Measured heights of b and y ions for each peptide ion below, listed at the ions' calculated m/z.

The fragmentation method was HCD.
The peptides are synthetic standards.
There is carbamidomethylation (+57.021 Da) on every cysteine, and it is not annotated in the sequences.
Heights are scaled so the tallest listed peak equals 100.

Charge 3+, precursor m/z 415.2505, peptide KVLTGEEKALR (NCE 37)
Masse 175.12, Int. 49 <y1> | Masse 228.17, Int. 5 <b2> | Masse 244.17, Int. 4 <y4 2+> | Masse 288.20, Int. 23 <y2> | Masse 308.69, Int. 4 <y5 2+> | Masse 341.25, Int. 3 <b3>
Masse 359.24, Int. 93 <y3> | Masse 373.21, Int. 5 <y6 2+> | Masse 401.72, Int. 35 <y7 2+> | Masse 452.25, Int. 65 <y8 2+> | Masse 487.34, Int. 63 <y4> | Masse 499.32, Int. 3 <b5>
Masse 508.79, Int. 16 <y9 2+> | Masse 558.32, Int. 3 <y10 2+> | Masse 616.38, Int. 55 <y5> | Masse 745.42, Int. 20 <y6> | Masse 802.44, Int. 93 <y7> | Masse 903.49, Int. 100 <y8>
Masse 1016.57, Int. 9 <y9>

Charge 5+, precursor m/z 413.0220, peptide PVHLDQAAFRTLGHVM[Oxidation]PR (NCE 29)
Masse 167.60, Int. 13 <b3 2+> | Masse 175.12, Int. 20 <y1> | Masse 197.13, Int. 2 <b2> | Masse 259.64, Int. 11 <y4 2+> | Masse 272.17, Int. 60 <y2> | Masse 281.65, Int. 78 <b5 2+>
Masse 328.17, Int. 17 <y5 2+> | Masse 334.19, Int. 100 <b3> | Masse 345.68, Int. 13 <b6 2+> | Masse 356.68, Int. 10 <y6 2+> | Masse 410.56, Int. 15 <y10 3+> | Masse 413.22, Int. 36 <y7 2+>
Masse 419.21, Int. 41 <y3> | Masse 434.24, Int. 33 <y11 3+> | Masse 447.27, Int. 9 <b4> | Masse 457.92, Int. 43 <y12 3+> | Masse 500.60, Int. 8 <y13 3+> | Masse 515.28, Int. 9 <b14 3+>
Masse 518.28, Int. 45 <y4> | Masse 538.94, Int. 9 <y14 3+> | Masse 541.80, Int. 3 <y9 2+> | Masse 562.30, Int. 29 <b5> | Masse 576.64, Int. 4 <y15 3+> | Masse 597.31, Int. 3 <b16 3+>
Masse 615.33, Int. 17 <y10 2+> | Masse 650.85, Int. 36 <y11 2+> | Masse 686.37, Int. 41 <y12 2+> | Masse 690.36, Int. 9 <b6> | Masse 703.88, Int. 16 <b13 2+> | Masse 712.36, Int. 12 <y6>
Masse 750.40, Int. 3 <y13 2+> | Masse 807.91, Int. 10 <y14 2+>

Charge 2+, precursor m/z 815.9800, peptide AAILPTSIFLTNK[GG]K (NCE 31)
Masse 143.08, Int. 3 <b2> | Masse 147.11, Int. 2 <y1> | Masse 256.17, Int. 79 <b3> | Masse 369.25, Int. 9 <b4> | Masse 389.25, Int. 3 <y2> | Masse 466.30, Int. 1 <b5>
Masse 503.29, Int. 7 <y3> | Masse 604.34, Int. 14 <y4> | Masse 631.86, Int. 48 <y10 2+> | Masse 654.38, Int. 2 <b7> | Masse 688.40, Int. 16 <y11 2+> | Masse 717.43, Int. 9 <y5>
Masse 864.49, Int. 23 <y6> | Masse 977.58, Int. 6 <y7> | Masse 1064.61, Int. 12 <y8> | Masse 1165.66, Int. 8 <y9> | Masse 1262.71, Int. 100 <y10> | Masse 1375.79, Int. 7 <y11>